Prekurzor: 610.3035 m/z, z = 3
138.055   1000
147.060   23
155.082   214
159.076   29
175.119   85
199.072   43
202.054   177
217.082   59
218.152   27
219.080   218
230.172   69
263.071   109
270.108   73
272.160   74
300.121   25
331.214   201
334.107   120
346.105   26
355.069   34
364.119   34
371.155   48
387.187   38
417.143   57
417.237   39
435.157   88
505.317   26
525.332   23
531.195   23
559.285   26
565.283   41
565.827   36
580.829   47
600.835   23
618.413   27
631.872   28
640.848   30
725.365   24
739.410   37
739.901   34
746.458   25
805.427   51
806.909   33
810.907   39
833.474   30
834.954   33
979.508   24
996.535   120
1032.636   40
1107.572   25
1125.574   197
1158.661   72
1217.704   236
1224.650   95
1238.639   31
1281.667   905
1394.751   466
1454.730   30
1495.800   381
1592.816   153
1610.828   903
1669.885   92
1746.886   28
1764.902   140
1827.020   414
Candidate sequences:
1. AM(ox)DTLGVEYGDK(tmt)ER	0.99
Mods: oxidation on M2 and a TMT 6/10/11-plex tag on K12; Elemental formula: C74[13C]4H126N19[15N]O28S; Theoretical neutral mass: 1827.8876 Da; Matched intensity: 62%; From protein: Guanine nucleotide-binding protein G(o) subunit alpha (Gnao1, P18872); Observed mass: 1827.889 Da; Residues whose order the peaks leave open: A1-M2, G10-D11, K12-E13
Labelled peaks:
155.082	b2-64
175.119	y1
199.072	int(DT-18)
217.082	int(DT)
219.080	b2
230.172	cleaved tag
263.071	int(M(ox)D)
270.108	b3-64
272.160	int(TLG)
331.214	y3^2
334.107	b3
364.119	int(M(ox)DT)
371.155	b4-64
387.187	int(DTLG)
417.143	b4-18
417.237	y5^2
435.157	b4
833.474	y5
979.508	y6-17
996.535	y6
1107.572	y7-18
1125.574	y7
1224.650	y8
1281.667	y9
1394.751	y10
1495.800	y11
1592.816	y12-18
1610.828	y12

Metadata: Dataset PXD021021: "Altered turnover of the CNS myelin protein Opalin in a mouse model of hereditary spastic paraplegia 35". Origin (species): Mus musculus. Conditions of this sample: material: brain myelin; mixed conditions: wild type and FA2H knockout at 6, 13 and 17 months. Digest: trypsin. Instrument = LTQ Orbitrap Velos. Charge deconvolution was applied to those fragments whose charge was readable.